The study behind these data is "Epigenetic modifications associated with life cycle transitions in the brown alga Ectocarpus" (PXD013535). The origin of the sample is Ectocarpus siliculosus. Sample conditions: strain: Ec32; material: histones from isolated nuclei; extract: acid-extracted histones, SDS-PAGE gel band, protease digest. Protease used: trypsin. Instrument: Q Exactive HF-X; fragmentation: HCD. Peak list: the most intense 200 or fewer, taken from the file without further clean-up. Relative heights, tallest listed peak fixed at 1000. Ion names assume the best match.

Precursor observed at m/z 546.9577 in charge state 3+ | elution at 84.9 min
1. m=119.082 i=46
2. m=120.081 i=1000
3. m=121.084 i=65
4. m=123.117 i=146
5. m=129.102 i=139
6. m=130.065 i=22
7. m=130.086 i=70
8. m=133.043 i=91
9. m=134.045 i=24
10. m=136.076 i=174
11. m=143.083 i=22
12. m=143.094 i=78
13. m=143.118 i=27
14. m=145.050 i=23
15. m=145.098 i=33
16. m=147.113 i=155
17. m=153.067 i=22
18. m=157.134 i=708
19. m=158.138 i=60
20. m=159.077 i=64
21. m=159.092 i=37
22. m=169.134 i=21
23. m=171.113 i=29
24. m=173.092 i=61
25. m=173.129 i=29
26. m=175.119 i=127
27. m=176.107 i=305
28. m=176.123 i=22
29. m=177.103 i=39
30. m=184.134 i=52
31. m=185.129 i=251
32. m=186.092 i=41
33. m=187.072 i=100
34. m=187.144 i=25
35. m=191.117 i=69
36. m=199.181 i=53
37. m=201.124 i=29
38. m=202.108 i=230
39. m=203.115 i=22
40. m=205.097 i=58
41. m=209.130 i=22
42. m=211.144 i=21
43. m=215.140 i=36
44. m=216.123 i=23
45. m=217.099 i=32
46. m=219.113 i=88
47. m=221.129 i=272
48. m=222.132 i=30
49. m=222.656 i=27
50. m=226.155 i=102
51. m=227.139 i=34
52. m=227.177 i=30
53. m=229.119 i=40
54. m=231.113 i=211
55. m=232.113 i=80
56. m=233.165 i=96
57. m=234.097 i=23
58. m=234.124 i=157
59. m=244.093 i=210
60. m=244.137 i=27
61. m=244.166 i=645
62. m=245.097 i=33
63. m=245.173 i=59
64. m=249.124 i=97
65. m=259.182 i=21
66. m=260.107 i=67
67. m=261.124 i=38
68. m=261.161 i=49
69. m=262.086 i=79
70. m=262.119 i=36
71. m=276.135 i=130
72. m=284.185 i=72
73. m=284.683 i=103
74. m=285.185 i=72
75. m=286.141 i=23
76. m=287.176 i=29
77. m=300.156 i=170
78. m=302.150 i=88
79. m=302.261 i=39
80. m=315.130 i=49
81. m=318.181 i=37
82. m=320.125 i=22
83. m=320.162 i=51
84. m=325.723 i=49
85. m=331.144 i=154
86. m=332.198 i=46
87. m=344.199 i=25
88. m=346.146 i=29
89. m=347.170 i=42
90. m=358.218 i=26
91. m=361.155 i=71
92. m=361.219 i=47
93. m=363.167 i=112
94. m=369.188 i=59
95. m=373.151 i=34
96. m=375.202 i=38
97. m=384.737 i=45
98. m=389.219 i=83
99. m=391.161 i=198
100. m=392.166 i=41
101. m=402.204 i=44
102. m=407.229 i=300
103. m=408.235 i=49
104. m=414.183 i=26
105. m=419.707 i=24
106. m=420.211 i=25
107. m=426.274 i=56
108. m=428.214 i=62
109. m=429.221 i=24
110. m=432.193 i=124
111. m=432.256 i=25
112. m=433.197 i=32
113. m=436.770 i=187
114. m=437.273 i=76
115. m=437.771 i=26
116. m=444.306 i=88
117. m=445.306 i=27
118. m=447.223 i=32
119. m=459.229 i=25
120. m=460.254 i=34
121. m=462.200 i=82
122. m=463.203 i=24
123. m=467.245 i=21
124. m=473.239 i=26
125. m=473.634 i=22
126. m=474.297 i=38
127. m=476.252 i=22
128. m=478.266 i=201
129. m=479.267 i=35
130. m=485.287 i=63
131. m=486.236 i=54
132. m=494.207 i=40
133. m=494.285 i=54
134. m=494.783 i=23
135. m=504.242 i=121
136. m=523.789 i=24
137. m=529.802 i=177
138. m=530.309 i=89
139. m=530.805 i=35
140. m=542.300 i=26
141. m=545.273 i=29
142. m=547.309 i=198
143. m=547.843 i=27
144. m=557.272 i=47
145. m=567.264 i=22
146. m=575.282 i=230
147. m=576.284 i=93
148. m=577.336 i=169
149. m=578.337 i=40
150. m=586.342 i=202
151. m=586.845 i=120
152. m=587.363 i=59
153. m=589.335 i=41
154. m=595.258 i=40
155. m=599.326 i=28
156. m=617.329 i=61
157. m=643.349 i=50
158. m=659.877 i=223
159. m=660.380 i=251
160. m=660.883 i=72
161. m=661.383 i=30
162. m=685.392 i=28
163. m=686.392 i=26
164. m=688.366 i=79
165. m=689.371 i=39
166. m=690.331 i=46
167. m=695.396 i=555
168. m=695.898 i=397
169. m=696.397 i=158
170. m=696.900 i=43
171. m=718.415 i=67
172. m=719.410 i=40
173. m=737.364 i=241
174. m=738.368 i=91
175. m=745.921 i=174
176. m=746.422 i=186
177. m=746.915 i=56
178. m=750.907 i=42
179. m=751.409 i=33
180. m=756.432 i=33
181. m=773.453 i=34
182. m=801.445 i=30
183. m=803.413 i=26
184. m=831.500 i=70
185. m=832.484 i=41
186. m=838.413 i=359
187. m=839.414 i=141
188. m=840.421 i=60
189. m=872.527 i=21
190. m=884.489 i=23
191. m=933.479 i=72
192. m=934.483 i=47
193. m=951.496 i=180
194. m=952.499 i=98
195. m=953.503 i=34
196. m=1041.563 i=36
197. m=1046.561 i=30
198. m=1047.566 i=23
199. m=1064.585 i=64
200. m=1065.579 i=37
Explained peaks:
| m/z | ion |
|---|---|
| 147.113 | y(1)+ +K |
| 244.166 | y(2)+ +P |
| 407.229 | y(3)+ +Y |
| 478.266 | y(4)+ +A |
| 577.336 | y(5)+ +V |
| 737.364 | y(6)+ +C[+57.0215] |
| 369.188 | y(6)++ |
| 838.413 | y(7)+ +T |
| 419.707 | y(7)++ |
| 951.496 | y(8)+ +L |
| 476.252 | y(8)++ |
| 1064.585 | y(9)+ +I |
| 185.129 | b(2)+ +AL |
| 300.156 | b(3)+ +D |
| 428.214 | b(5)+ +AG |
| 575.282 | b(6)+ +F |
| 688.366 | b(7)+ +I |
| 801.445 | b(8)+ +L |
| 129.102 | y(1)-H2O+ |
| 130.086 | y(1)-NH3+ |
| 226.155 | y(2)-H2O+ |
| 227.139 | y(2)-NH3+ |
| 389.219 | y(3)-H2O+ |
| 460.254 | y(4)-H2O+ |
| 933.479 | y(8)-H2O+ |
| 467.245 | y(8)-H2O++ |
| 1046.561 | y(9)-H2O+ |
| 523.789 | y(9)-H2O++ |
| 557.272 | b(6)-H2O+ |
| 884.489 | b(9)-H2O+ |
| 157.134 | a(2)+ |
| 773.453 | a(8)+ |
| 244.093 | internal-DAG |
| 276.135 | internal-AGF |
| 318.181 | internal-GFI |
| 331.144 | internal-C[+57.0215]VA |
| 361.155 | internal-TC[+57.0215]V |
| 391.161 | internal-DAGF |
| 432.193 | internal-TC[+57.0215]VA |
| 494.207 | internal-C[+57.0215]VAY |
| 120.081 | imm. F |
| 133.043 | imm. C(cam) |
| 136.076 | imm. Y |
| 121.084 | imm. F isotope |
| 134.045 | imm. C(cam) isotope |
| 158.138 | a(2)+ isotope |
| 245.097 | internal-DAG isotope |
| 392.166 | internal-DAGF isotope |
| 408.235 | y(3)+ isotope |
| 420.211 | y(7)++ isotope |
| 429.221 | b(5)+ isotope |
| 433.197 | internal-TC[+57.0215]VA isotope |
| 479.267 | y(4)+ isotope |
| 576.284 | b(6)+ isotope |
| 578.337 | y(5)+ isotope |
| 689.371 | b(7)+ isotope |
| 738.368 | y(6)+ isotope |
| 839.414 | y(7)+ isotope |
| 840.421 | y(7)+ 2nd isotope |
| 934.483 | y(8)-H2O+ isotope |
| 952.499 | y(8)+ isotope |
| 953.503 | y(8)+ 2nd isotope |
| 1047.566 | y(9)-H2O+ isotope |
| 1065.579 | y(9)+ isotope |
Rank 1: ALDAGFILTC[+57.0215]VAYPK (0.99)
PTMs: carbamidomethylation on C10
Precursor mass error: +1.6 ppm
Backbone bonds with an ion: 12 of 14
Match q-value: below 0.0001
Protein: Ferredoxin (petF, D1J717)
Neutral mass: 1637.851 Da